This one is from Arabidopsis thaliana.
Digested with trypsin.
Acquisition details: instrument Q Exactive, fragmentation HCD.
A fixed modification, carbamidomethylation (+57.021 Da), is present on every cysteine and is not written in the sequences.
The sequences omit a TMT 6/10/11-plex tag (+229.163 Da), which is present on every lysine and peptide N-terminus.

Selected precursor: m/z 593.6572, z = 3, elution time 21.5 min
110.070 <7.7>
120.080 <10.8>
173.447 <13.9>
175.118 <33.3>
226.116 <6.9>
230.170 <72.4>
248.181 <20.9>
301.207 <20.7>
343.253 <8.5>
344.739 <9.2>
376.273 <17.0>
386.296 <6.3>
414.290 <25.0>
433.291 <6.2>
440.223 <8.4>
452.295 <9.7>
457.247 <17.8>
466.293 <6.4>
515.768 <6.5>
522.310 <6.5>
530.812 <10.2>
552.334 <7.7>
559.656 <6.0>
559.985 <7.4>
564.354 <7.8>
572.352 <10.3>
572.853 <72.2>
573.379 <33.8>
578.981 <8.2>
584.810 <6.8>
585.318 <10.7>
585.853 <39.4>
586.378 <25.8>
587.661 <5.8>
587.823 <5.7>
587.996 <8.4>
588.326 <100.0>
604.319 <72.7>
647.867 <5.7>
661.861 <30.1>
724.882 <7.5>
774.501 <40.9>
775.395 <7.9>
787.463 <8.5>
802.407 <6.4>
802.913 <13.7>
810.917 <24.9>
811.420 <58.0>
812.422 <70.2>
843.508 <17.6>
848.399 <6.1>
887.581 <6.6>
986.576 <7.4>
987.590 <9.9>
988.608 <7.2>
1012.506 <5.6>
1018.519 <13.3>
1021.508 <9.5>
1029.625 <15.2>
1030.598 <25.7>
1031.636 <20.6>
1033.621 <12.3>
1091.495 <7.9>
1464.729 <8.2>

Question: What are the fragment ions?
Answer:
* 175.118 = y1 +R
* 457.247 = y4 +PQG
* 604.319 = y5 +F
* 848.399 = y7 +ED
* 1091.495 = y9 +GW
* 724.882 = y10 2+ +K
* 344.739 = b2 2+ +TK
* 466.293 = b4 2+ +GW
* 530.812 = b5 2+ +E
* 588.326 = b6 2+ +D
* 661.861 = b7 2+ +F
* 802.913 = b10 2+ +PQG
* 440.223 = y4-NH3
* 587.661 = parent-H2O 3+
* 120.080 = imm F
* 230.170 = whole tag
* 587.996 = parent-H2O 3+ M+1

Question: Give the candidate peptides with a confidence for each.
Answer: TKGWEDFPQGR
Confidence: very strong, 99%

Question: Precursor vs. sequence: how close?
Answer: Using the theoretical m/z of 593.6578, one obtains an error of -1.1 ppm.

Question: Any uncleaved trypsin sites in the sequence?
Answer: Missed after K2; count 1.

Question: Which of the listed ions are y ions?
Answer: y1, y4, y5, y7, y9 and y10.

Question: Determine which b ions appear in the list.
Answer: b2, b4, b5, b6, b7 and b10.